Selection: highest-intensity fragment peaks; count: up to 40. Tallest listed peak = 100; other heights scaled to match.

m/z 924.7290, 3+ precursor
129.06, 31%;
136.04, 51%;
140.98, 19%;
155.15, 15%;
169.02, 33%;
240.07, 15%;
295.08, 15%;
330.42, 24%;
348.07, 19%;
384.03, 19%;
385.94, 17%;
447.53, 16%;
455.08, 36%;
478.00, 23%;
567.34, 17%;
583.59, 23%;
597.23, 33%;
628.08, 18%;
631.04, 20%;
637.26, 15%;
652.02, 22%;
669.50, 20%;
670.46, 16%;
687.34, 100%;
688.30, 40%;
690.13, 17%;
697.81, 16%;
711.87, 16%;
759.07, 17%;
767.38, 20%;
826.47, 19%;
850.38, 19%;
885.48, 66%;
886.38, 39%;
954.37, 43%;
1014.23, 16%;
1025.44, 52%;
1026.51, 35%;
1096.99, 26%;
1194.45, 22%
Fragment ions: nothing assigned
Call: unknown
Neutral mass: 2771.165 Da

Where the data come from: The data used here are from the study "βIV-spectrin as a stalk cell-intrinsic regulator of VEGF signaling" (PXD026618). Source organism: Mus musculus. Recorded on Orbitrap Fusion Lumos. Fragment tolerance: 0.5 m/z.